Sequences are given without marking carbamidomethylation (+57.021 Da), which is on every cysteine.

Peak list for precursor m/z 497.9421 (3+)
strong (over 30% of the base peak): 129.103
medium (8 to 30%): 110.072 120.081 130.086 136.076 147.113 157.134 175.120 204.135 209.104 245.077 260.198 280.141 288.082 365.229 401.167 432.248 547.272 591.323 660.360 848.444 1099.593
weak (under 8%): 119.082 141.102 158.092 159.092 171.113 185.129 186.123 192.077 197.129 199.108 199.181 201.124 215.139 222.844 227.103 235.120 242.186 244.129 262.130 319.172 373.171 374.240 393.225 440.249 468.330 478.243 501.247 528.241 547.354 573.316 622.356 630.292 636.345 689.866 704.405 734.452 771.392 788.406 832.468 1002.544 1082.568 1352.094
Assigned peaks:
Imm-H	110.072
y1-H2O	129.103
y1-NH3	130.086
y1	147.113
a2	157.134
b2	185.129
y2-H2O	242.186
y2	260.198
int(AAH)	280.141
int(DGD)	288.082
a4	365.229
b4	393.225
int(LDGD)	401.167
y4	432.248
int(PTLQ)	440.249
y5	547.272
b6-H2O	573.316
b6	591.323
y6	660.360
y13^2+	689.866
b7	704.405
y7-NH3	771.392
y7	788.406
b8	832.468
y9	1002.544
y10-NH3	1082.568
y10	1099.593
Peptide: IAAHPTLQLDGDLK
How sure: 0.99
Formula: C66H110N18O21
Matched intensity: 64%
Backbone bonds with an ion: 11 of 13
Precursor neutral mass: 1490.804 Da
Order not shown by the fragments: A3-H4, G11-D12

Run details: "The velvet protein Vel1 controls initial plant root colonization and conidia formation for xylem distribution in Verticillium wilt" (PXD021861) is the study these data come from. Sample species: Verticillium dahliae JR2. Experimental condition: strain: JR2; material: mycelium; medium: potato dextrose medium; time: 72 h growth; extract: GFP-Trap affinity pull-down. Proteins were subjected to digestion with trypsin. Measurements were performed with Q Exactive HF as the instrument. These are deconvoluted peaks, so an ion of higher charge, the precursor included, can appear at its 1+ m/z.